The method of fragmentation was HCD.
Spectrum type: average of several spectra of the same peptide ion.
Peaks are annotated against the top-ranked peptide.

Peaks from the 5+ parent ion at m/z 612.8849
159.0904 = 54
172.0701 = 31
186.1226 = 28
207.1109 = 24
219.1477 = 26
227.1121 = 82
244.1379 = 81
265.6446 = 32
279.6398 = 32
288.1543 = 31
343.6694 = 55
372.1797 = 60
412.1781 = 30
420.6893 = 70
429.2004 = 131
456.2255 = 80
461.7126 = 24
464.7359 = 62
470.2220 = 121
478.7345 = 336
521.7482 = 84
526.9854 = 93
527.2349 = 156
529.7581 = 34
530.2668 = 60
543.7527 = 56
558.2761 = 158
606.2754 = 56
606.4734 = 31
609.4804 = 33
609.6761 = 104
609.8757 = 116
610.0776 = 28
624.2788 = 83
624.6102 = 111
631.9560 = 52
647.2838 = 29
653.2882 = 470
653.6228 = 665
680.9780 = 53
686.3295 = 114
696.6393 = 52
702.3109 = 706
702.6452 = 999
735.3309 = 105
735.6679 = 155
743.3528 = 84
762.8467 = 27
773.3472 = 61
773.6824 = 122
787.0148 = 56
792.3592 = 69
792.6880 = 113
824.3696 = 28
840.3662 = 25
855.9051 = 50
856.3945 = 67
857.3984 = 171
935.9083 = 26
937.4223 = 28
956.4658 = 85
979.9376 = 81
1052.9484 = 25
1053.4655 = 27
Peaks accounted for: 762.85 y12(2+), 855.91 y14(2+), 935.91 y15(2+), 624.28 y15(3+), 653.29 y16(3+), 1052.95 y17(2+), 702.31 y17(3+), 735.33 y18(3+), 773.35 y19(3+), 792.36 y20(3+), 244.14 b2, 558.28 b4, 279.64 b4(2+), 686.33 b5, 343.67 b5(2+), 743.35 b6, 372.18 b6(2+), 857.40 b7, 429.20 b7(2+), 956.47 b8, 478.73 b8(2+), 227.11 b2-17, 840.37 b7-17, 420.69 b7-17(2+), 470.22 b8-17(2+), 543.75 b9-17(2+), 609.48 prec-17(5+), 172.07 int(GN), 159.09 imm(W), 609.68 prec-17(5+) isotope, 609.88 prec-17(5+) 2nd isotope, 610.08 prec-17(5+) 3rd isotope, 624.61 y15(3+) isotope, 653.62 y16(3+) isotope, 702.65 y17(3+) isotope, 735.67 y18(3+) isotope, 773.68 y19(3+) isotope, 792.69 y20(3+) isotope, 856.39 y14(2+) isotope, 1053.47 y17(2+) isotope
Candidates, best first: {"SRWQQGNVFSC[+57.0215]SVM[+15.9949]HEALHNHYTQK": "60%", "SRWQQGNVFSC[+57.0215]SVMH[+15.9949]EALHNHYTQK": "10%", "SRWQQGNVFSC[+57.0215]SVMHEALH[+15.9949]NHYTQK": "10%", "SRWQQGNVFSC[+57.0215]SVMHEALHNH[+15.9949]YTQK": "5%"}